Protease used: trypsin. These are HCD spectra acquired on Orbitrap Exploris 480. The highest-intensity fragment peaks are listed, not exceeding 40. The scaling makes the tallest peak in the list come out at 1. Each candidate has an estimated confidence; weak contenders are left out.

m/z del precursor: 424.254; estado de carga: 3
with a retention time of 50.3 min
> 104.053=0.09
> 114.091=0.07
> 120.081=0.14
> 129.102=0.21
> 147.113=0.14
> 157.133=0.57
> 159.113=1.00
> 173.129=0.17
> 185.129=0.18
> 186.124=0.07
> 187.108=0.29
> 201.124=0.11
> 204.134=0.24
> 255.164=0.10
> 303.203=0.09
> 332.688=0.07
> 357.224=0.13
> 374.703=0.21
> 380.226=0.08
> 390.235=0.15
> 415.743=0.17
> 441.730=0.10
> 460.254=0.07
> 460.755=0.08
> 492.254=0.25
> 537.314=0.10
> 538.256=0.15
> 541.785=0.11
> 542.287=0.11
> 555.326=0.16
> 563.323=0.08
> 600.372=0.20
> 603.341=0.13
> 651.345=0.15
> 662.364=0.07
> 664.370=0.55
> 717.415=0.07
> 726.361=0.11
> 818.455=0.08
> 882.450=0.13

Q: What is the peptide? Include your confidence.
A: RISPTLNVSVGK (near certain, 99%)

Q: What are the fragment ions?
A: [(187.11, "y2-NH3"), (204.13, "y2"), (129.10, "y1-H2O"), (555.33, "b5"), (390.24, "y4"), (147.11, "y1"), (603.34, "y6"), (357.22, "b3"), (537.31, "b5-H2O"), (303.20, "y3"), (186.12, "y2-H2O")]

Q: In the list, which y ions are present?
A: y1, y2, y3, y4 and y6.

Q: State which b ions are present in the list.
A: b3 and b5.